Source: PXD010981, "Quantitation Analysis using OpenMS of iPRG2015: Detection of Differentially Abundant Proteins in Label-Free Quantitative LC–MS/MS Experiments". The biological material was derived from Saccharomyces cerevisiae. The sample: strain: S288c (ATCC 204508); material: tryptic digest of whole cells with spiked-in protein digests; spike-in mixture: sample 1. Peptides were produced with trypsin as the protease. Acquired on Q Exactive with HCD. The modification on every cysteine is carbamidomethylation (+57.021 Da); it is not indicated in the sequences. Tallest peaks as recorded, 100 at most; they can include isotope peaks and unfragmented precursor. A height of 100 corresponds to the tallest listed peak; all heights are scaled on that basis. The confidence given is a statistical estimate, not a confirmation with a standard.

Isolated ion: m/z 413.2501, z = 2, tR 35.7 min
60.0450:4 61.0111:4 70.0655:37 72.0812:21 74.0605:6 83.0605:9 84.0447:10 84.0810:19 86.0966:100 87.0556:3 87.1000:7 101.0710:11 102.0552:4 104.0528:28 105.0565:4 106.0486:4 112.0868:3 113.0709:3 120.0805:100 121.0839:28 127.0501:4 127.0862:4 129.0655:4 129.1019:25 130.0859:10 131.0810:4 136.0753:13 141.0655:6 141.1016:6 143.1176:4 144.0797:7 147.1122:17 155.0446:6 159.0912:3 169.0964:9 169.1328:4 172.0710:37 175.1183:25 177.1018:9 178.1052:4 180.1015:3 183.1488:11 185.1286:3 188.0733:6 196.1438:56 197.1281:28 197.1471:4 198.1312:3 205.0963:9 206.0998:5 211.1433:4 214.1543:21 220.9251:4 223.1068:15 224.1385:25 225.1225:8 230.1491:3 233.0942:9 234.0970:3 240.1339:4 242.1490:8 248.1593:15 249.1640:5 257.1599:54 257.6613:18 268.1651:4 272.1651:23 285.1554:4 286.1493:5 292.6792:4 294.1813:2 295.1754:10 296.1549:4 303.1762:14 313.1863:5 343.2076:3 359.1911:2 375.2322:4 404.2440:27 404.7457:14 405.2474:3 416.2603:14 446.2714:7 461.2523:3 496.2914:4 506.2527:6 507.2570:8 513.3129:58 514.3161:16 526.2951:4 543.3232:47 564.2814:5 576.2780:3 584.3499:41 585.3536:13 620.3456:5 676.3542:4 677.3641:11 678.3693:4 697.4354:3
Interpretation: QLAPIQR
Certainty: firm, 99%
Modifications: none; Matched intensity: 42%; Bonds covered: 6 of 6; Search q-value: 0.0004; Protein: ATP-dependent RNA helicase DBP10 (DBP10, Q12389); Measured neutral mass: 824.486 Da
Peak labels:
immonium P: 70.0655
immonium Q-NH3: 84.0447
immonium L/I: 86.0966
immonium L/I iso1: 87.1000
a1+: 101.0710
immonium R-NH3: 112.0868
y1+: 175.1183
a2+: 214.1543
b2-H2O+: 224.1385
b2-NH3+: 225.1225
b2+: 242.1490
y4++: 257.1599
y4++ iso1: 257.6613
y2-NH3+: 286.1493
y5++: 292.6792
b3-H2O+: 295.1754
y2+: 303.1762
b3+: 313.1863
parent-H2O++: 404.2440
parent-H2O++ iso1: 404.7457
parent-H2O++ iso2: 405.2474
y3+: 416.2603
y4-NH3+: 496.2914
y4+: 513.3129
y4+ iso1: 514.3161
y5+: 584.3499
y5+ iso1: 585.3536
y6+: 697.4354